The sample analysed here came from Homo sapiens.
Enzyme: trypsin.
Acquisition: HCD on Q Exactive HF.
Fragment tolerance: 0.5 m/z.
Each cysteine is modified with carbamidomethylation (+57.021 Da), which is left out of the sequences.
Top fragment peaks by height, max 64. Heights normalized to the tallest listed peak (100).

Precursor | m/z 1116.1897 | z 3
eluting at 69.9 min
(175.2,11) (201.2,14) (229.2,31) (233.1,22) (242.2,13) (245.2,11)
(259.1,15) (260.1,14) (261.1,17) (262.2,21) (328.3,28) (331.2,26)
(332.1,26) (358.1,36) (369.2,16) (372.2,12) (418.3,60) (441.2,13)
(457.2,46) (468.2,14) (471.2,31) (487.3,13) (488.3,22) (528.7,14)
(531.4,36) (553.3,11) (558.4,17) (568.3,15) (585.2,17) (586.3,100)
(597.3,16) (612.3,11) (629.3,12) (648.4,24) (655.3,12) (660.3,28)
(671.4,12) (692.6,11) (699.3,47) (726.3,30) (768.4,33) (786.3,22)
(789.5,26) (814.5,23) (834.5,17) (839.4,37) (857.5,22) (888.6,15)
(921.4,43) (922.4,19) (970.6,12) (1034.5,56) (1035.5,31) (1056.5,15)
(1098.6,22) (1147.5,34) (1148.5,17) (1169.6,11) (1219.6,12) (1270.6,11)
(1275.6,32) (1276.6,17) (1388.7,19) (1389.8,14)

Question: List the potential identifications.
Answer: NKDDRPNTDIVDEDPYAIQIISWCPESR
Match probability: 99%
Next best: -

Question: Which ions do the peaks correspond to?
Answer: {"y_1": 175.2, "y_2": 262.2, "b_3": 358.1, "b_8^2 or y_4-17": 471.2, "y_4": 488.3, "b_9^2": 528.7, "b_10^2": 585.2, "b_5-17": 612.3, "b_5": 629.3, "y_5": 648.4, "b_12^2": 692.6, "b_6": 726.3, "b_14^2": 814.5, "y_6": 834.5, "y_7": 921.4, "y_7 13C": 922.4, "y_8": 1034.5, "y_8 13C": 1035.5, "b_9": 1056.5, "y_9": 1147.5, "y_9 13C": 1148.5, "b_10": 1169.6, "y_10": 1275.6, "y_10 13C": 1276.6, "y_11": 1388.7, "y_11 13C": 1389.8}